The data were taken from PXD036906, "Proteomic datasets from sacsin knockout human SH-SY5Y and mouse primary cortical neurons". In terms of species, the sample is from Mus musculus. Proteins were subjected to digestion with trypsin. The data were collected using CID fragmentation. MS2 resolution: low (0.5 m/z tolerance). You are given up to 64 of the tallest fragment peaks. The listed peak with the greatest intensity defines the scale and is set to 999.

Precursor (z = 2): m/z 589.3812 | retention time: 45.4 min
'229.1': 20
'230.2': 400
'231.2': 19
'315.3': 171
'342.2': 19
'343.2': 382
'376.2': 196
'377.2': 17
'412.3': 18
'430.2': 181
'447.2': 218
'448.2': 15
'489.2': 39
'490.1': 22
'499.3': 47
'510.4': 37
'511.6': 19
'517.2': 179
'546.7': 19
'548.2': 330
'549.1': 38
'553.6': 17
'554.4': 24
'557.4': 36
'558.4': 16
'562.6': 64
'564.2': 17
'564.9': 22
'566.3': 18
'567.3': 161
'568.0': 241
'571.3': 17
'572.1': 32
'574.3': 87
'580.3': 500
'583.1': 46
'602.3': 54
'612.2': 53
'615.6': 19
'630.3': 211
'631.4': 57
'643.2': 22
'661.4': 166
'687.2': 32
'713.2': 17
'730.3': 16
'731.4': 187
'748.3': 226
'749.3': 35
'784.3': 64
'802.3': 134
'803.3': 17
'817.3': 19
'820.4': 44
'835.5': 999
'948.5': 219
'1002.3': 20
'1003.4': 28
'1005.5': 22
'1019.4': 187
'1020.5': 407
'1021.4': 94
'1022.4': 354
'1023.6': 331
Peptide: [+229.1629]-ISSLTAK[+229.1629]
Probability: 99%
Formula: C47[13C]8H98N10[15N]2O15
Calculated mass: 1176.7484 Da
Cleavages seen: 6 of 6
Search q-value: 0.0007
Source protein: DmX-like protein 2 (Dmxl2, Q8BPN8)
Location: 1913-1919
Neutral mass: 1176.748 Da
Annotated peaks:
'229.1': 20 [?]
'230.2': 400 [?]
'231.2': 19 [?]
'315.3': 171 [a1]
'342.2': 19 [?]
'343.2': 382 [b1]
'376.2': 196 [y1]
'377.2': 17 [y1 13C]
'412.3': 18 [?]
'430.2': 181 [b2]
'447.2': 218 [y2]
'448.2': 15 [y2 13C]
'489.2': 39 [a3]
'490.1': 22 [?]
'499.3': 47 [b3-H2O]
'510.4': 37 [?]
'511.6': 19 [?]
'517.2': 179 [b3]
'546.7': 19 [?]
'548.2': 330 [y3]
'549.1': 38 [y3 13C]
'553.6': 17 [?]
'554.4': 24 [?]
'557.4': 36 [?]
'558.4': 16 [?]
'562.6': 64 [?]
'564.2': 17 [?]
'564.9': 22 [?]
'566.3': 18 [?]
'567.3': 161 [?]
'568.0': 241 [?]
'571.3': 17 [?]
'572.1': 32 [?]
'574.3': 87 [?]
'580.3': 500 [prec-H2O(2+)]
'583.1': 46 [?]
'602.3': 54 [a4]
'612.2': 53 [b4-H2O]
'615.6': 19 [?]
'630.3': 211 [b4]
'631.4': 57 [b4 13C]
'643.2': 22 [y4-H2O]
'661.4': 166 [y4]
'687.2': 32 [?]
'713.2': 17 [?]
'730.3': 16 [?]
'731.4': 187 [b5]
'748.3': 226 [y5]
'749.3': 35 [y5 13C]
'784.3': 64 [b6-H2O]
'802.3': 134 [b6]
'803.3': 17 [b6 13C]
'817.3': 19 [?]
'820.4': 44 [?]
'835.5': 999 [y6]
'948.5': 219 [?]
'1002.3': 20 [?]
'1003.4': 28 [?]
'1005.5': 22 [?]
'1019.4': 187 [?]
'1020.5': 407 [?]
'1021.4': 94 [?]
'1022.4': 354 [?]
'1023.6': 331 [?]